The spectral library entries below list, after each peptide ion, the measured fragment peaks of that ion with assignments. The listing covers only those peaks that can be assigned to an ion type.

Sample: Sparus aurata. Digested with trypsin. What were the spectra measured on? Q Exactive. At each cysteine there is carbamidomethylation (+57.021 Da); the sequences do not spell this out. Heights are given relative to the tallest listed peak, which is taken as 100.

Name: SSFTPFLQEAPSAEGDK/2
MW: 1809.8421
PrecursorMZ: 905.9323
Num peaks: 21
129.102 47 y1-H2O
130.086 19 y1-NH3
147.112 35 y1
175.071 14 b2
258.107 18 int. AEG
262.139 18 y2
304.128 44 b3-H2O
319.160 20 y3
322.138 21 b3
358.210 15 int. PFL
405.176 14 b4-H2O
423.185 24 b4
694.835 47 y13²⁺
703.322 100 y7
774.359 59 y8
903.402 41 y9
1014.434 36 y10-NH3
1031.459 37 y10
1144.548 39 y11
1291.615 14 y12
1388.663 91 y13
Reliability: 0.99

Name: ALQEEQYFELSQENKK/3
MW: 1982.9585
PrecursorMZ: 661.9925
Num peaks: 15
147.112 28 y1
157.133 100 a2
185.128 26 b2
369.139 19 int. QEE-H2O
387.149 16 int. QEE
389.249 12 y3
518.292 11 y4
733.379 49 y6
846.467 27 y7
891.417 12 y14-H2O²⁺
891.913 24 y14-NH3²⁺
892.416 35 y14-NH3²⁺ M+1
975.506 34 y8
1122.572 32 y9
1285.637 21 y10
Reliability: 0.99

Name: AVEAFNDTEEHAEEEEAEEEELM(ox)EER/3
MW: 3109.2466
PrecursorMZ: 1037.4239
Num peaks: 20
300.153 100 b3
304.160 38 y2
371.191 35 b4
388.132 21 int. EEE
433.202 34 y3
580.238 26 y4
629.322 27 y5-CH4SO
693.319 32 y5
822.359 44 y6
951.403 46 y7
1016.446 31 y8-CH4SO
1080.443 45 y8
1145.484 27 y9-CH4SO
1209.489 40 y9
1216.527 23 y10-CH4SO
1239.983 21 y20²⁺
1280.516 30 y10
1370.518 23 y22²⁺
1462.068 27 y24-NH3²⁺
1796.695 27 y14
Reliability: 0.99